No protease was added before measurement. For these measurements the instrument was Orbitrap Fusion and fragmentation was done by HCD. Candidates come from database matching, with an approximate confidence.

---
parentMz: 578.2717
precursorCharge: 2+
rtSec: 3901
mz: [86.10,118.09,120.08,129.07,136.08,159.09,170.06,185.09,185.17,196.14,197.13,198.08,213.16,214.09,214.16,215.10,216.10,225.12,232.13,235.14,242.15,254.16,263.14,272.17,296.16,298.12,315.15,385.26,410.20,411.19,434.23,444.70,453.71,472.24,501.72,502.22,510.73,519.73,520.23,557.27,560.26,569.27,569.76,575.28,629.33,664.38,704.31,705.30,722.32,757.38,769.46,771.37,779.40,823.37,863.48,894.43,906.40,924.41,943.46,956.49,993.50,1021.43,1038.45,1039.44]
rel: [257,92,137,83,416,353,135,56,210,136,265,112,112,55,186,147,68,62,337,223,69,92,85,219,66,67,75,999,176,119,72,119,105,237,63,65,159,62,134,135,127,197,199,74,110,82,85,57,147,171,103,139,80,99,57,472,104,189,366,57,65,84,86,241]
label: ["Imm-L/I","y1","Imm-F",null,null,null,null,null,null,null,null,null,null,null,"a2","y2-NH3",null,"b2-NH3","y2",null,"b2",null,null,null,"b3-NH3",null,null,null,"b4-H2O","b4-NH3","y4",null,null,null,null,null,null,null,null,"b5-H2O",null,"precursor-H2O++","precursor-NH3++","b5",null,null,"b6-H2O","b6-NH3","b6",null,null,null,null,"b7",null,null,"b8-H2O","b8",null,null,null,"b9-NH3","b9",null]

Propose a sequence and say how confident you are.
QIADFM[Oxidation]TTNV
Estimated probability: 0.99
Another precursor seems to contribute: IVWQEDPRL, charge 2, m/z 578.31; its peaks: b2 213.16, y3 385.26, y5 629.33, y6 757.38, b6 771.37, y7 943.46